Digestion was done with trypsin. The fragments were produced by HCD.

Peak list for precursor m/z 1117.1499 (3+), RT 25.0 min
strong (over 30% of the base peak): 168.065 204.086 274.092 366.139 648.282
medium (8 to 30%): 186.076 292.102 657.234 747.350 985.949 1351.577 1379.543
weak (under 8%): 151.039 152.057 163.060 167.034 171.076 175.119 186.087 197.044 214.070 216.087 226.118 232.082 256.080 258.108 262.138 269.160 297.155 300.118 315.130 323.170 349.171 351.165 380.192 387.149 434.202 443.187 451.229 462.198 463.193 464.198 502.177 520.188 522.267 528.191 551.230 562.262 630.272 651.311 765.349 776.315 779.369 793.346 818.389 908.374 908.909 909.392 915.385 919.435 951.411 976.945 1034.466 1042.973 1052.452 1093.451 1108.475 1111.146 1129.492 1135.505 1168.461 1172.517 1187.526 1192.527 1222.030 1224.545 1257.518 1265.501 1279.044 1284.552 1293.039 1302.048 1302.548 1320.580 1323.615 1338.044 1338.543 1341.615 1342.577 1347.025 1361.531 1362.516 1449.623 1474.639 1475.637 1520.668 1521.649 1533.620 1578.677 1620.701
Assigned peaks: y2 +DK 262.138 | y3 +S 349.171 | y4 +D 464.198 | y5 +S 551.230 | y6 +P 648.282 | y7 +V 747.350 | y8 +A 818.389 | y9 +T 919.435 | y10 +D 1034.466 | y11 +T 1135.505 | y12 +G 1192.527 | y13 +Q 1320.580 | y14 +E 1449.623 | y15 +A 1520.668 | y18 2+ +PQA 908.909 | y20 2+ +PG 985.949 | y21 2+ +N 1042.973 | y26 2+ 1279.044 | b2 +NA 186.087 | b3 +E 315.130 | b4 +Q 443.187 | b8 793.346 | b9 +D 908.374 | b11 +GQ 1093.451 | b13 +GD 1265.501 | b14 +N 1379.543 | b16 +PG 1533.620 | y6-H2O 630.272 | y20-H2O 2+ 976.945 | b8-NH3 776.315 | b14-H2O 1361.531 | b14-NH3 1362.516 | a8 765.349 | p-H2O 3+ 1111.146 | int PQA 297.155 | int PSD 300.118 | int N[-17.0265]GPV 351.165 | int PGPQ 380.192 | int PSDS 387.149 | int PGPQA 451.229 | int PSDSD 502.177 | int PGPQAA 522.267
Peptide candidates:
1. NAEQN[-17.0265]GPVDGQGDNPGPQAAEQGTDTAVPSDSDK, medium
Measured neutral mass: 3348.428 Da